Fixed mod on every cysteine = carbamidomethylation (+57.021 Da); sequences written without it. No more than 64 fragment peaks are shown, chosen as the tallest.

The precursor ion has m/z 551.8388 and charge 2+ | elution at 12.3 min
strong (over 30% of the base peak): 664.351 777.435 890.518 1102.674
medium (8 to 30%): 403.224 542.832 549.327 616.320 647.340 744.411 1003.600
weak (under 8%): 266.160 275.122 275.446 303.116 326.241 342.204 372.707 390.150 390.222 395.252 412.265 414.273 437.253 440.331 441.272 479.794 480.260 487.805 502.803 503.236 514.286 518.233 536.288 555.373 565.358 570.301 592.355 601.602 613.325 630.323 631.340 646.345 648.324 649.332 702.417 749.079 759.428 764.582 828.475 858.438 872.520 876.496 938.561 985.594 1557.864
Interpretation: VLILDHHKK
Chance of being right: 0.99
Modifications: none
Monoisotopic mass: 1101.6659 Da
Error: -2.6 ppm
Measured neutral mass: 1101.663 Da
Order not fixed by the main ion series: none
Marked peaks: 266.160 internal-HK; 275.122 internal-HH; 326.241 b3; 342.204 internal-ILD; 390.150 internal-DHH; 412.265 y3; 437.253 y7-NH3^2+; 503.236 internal-LDHH; 542.832 prec-H2O^2+; 549.327 y4; 646.345 y5-H2O; 664.351 y5; 759.428 y6-H2O; 777.435 y6; 828.475 b7; 890.518 y7; 938.561 b8-H2O; 985.594 y8-H2O; 1003.600 y8; 1102.674 prec

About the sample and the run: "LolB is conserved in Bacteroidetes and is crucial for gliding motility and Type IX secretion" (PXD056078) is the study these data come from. Organism of origin: Flavobacterium johnsoniae. The proteins were cleaved with trypsin. Instrument = timsTOF Pro.